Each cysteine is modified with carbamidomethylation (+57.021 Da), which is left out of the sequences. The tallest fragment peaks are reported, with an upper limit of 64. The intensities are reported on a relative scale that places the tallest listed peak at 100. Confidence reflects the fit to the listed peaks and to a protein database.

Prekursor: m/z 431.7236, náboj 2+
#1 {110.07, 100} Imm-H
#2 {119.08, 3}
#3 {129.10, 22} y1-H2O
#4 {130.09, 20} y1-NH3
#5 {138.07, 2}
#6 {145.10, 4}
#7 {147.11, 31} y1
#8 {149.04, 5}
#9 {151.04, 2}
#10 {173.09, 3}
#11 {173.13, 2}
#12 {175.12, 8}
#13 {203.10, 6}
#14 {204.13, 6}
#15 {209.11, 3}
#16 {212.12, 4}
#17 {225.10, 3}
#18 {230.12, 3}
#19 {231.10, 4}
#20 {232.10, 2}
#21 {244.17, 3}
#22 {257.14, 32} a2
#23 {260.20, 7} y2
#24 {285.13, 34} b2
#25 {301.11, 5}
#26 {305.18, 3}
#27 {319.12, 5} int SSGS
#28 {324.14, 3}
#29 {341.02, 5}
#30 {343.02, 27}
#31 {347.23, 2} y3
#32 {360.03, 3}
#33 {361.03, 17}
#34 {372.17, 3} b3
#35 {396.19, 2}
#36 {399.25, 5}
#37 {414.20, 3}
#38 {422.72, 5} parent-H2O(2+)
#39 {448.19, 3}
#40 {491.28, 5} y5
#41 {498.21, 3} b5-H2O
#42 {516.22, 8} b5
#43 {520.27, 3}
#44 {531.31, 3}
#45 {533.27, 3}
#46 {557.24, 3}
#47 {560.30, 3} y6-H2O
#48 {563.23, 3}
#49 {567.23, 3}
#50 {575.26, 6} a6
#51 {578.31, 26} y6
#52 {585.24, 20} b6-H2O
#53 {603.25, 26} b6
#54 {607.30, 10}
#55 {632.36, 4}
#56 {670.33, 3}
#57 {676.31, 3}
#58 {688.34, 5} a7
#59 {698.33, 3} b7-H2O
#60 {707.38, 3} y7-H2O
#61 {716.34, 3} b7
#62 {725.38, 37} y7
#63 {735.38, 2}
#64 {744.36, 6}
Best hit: HFSSGSIK [99%]
Elemental formula: C38H59N11O12 | Calculated monoisotopic mass: 861.4345 Da | Mass error: -2.1 ppm | Share of listed intensity explained: 69% | Precursor neutral mass: 861.433 Da | Order not shown by the fragments: S4-G5

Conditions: The biological source of the sample is Bos taurus. Experimental condition: strain: Holstein; material: rumen epithelium. Protein cleavage by trypsin. Mass spectrometer: Q Exactive HF. Fragmentation method: HCD.